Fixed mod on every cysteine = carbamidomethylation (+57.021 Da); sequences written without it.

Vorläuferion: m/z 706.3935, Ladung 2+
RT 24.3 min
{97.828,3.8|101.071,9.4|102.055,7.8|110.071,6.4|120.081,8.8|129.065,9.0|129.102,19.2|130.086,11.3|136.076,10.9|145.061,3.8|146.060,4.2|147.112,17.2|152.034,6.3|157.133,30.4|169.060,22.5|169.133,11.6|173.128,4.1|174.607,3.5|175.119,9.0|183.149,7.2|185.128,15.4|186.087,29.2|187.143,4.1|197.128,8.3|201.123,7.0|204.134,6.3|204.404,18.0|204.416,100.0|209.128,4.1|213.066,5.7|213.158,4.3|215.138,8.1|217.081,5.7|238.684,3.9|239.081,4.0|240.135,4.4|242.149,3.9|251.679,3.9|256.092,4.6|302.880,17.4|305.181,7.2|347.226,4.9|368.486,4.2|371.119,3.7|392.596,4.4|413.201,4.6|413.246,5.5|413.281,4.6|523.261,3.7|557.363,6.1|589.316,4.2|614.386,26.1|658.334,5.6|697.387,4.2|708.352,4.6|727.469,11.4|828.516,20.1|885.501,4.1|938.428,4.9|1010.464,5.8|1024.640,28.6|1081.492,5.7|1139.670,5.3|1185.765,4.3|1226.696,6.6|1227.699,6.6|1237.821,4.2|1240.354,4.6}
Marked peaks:
  186.087 b2
  1024.640 y10
  614.386 y6
  169.060 b2-NH3
  828.516 y8
  129.102 y1-H2O
  147.112 y1
  727.469 y7
  130.086 y1-NH3
  101.071 Imm-Q
  1227.699 y12 isotope
  1226.696 y12
  557.363 y5
  1139.670 y11
  347.226 y3
  413.201 internal DPVT
  256.092 b3-NH3
  697.387 parent-H2O++
  371.119 b4-NH3
Sequences that fit:
1. GQSDPVTIGPLTVK | very strong
Molecular formula: C62H106N16O21; Error: +0.4 ppm; Bonds covered: 9 of 13; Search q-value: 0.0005; Taxon: Mus musculus; Stretches of unproven order: G1-Q2, P5-V6, P10-L11, T12-V13

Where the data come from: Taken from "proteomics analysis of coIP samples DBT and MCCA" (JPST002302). The origin of the sample is Mus musculus. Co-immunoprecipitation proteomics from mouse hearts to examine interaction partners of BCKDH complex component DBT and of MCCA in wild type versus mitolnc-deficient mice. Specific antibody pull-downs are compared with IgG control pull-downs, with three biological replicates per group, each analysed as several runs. The sample: treatment: IgG control pull-down. The enzyme used for digestion was trypsin. MS instrument: Q Exactive | fragmentation: HCD.